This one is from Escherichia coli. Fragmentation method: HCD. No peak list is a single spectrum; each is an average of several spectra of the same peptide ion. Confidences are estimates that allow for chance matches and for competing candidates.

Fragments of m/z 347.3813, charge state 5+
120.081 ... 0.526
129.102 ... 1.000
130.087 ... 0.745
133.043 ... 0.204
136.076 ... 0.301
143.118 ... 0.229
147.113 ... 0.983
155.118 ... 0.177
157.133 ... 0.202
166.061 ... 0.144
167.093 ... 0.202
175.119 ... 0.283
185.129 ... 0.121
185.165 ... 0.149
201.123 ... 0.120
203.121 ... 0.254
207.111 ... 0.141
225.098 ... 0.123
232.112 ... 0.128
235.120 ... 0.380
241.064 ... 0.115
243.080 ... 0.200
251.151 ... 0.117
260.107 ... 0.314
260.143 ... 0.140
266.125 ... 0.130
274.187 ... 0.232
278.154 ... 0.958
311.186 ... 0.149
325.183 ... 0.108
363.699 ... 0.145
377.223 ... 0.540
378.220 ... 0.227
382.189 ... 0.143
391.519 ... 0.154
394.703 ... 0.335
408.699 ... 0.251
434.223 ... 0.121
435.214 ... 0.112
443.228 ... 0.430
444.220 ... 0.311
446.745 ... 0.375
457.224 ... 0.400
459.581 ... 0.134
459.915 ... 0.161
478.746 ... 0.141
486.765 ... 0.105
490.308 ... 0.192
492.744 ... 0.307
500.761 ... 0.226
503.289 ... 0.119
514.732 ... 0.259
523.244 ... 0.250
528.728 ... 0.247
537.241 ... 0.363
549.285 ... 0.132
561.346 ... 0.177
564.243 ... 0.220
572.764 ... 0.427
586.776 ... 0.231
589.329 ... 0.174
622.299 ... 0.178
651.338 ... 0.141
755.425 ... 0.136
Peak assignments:
y1+ +K 147.11
y2+ +M 278.15
y3+ +V 377.22
y4+ +L 490.31
y5+ +A 561.35
y7+ +GH 755.43
y7++ 378.22
y8++ +H 446.75
y9++ +L 503.29
y12+++ +HSF 459.58
b2+ +VC(cam) 260.11
b10++ 586.78
b10+++ 391.52
b11++ +A 622.30
y1-H2O+ 129.10
y1-NH3+ 130.09
y2-H2O+ 260.14
a2+ 232.11
internal-GHA 266.13
Imm-F 120.08
Imm-C(cam) 133.04
y12+++ isotope 459.92
Candidates:
* VC(cam)PHSFLHGHALVMK 0.99
Modified residues: carbamidomethylation on C2; Explained intensity: 46%; Cleavages seen: 10 of 14; Protein match: Transcription-repair-coupling factor (mfd, P30958); Residues: 117-131; Order taken from the database: V1-C2, H4-F6, G9-H10